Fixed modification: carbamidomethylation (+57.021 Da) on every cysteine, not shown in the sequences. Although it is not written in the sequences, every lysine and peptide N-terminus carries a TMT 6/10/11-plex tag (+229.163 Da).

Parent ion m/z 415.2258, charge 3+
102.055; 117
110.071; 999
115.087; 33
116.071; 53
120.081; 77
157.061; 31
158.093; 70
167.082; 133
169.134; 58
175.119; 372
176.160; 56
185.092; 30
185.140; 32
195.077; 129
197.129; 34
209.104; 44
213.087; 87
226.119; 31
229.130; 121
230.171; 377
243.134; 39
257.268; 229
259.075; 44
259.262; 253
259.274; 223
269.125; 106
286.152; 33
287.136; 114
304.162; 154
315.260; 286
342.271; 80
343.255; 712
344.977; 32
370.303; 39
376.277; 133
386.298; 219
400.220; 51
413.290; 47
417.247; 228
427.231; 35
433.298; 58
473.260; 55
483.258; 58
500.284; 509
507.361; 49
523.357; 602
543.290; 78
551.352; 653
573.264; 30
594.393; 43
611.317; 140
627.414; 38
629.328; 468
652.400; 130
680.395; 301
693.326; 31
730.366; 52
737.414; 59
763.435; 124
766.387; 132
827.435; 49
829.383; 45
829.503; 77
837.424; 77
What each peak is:
102.06  immonium E
110.07  immonium H
158.09  y1-NH3
175.12  y1
209.10  int. AH
230.17  cleaved tag
243.13  int. IE
286.15  y2-H2O
287.14  y2-NH3
304.16  y2
315.26  a1
343.26  b1
386.30  a2
400.22  y3-NH3
417.25  y3
500.28  y4-CH4SO
523.36  a3
551.35  b3
629.33  y5-CH4SO
652.40  a4
680.40  b4
693.33  y5
763.44  b5-CH4SO
766.39  y6-CH4SO
827.44  b5
837.42  y7-CH4SO
Rank 1: IAHEM[+15.9949]IER (0.99)
Chemical formula: C50[13C]4H91N14[15N]O16S
Theoretical neutral mass: 1242.6593 Da
Intensity explained: 70%
Bonds covered: 6 of 7
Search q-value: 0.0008
Organism: Bacillus subtilis
Residues the ladder does not order: A2-H3

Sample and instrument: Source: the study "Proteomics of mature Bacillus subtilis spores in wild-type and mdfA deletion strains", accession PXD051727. The material is from Bacillus subtilis PY79. Conditions of this sample: strain: PY79; material: mature spores; extract: high pH reversed-phase peptide fraction; fraction: 1. Protease used: trypsin. Source instrument: Orbitrap Fusion.